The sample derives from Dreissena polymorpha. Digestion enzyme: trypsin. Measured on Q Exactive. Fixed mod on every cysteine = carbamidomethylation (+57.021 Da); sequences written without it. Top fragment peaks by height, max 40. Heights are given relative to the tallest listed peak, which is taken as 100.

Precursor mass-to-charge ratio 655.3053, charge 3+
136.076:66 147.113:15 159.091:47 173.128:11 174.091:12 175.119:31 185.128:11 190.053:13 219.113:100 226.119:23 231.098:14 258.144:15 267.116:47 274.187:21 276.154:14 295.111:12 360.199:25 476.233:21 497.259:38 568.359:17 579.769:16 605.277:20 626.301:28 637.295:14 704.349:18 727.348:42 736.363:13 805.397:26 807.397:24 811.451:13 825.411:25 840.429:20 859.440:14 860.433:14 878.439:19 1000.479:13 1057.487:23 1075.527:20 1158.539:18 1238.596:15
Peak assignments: y1 = 147.113, y2 = 276.154, y4 = 476.233, y5 = 605.277, y6 = 704.349, y7 = 805.397, y10 = 1075.527, y11 = 1238.596, b2 = 295.111, y2-H2O = 258.144, y9-H2O = 1000.479, a2 = 267.116, Y immonium = 136.076
Best match: YMTSDKYGNVTVEAEEK (0.99)
Molecular formula: C84H130N20O32S; Monoisotopic mass: 1962.8881 Da; Error: +3.1 ppm; Share of listed intensity explained: 32%; Bonds covered: 9 of 16; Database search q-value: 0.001; Source protein: Fascin (DPMN_023724, A0A9D4LMM8); Protein positions: 70-86; Neutral mass: 1962.894 Da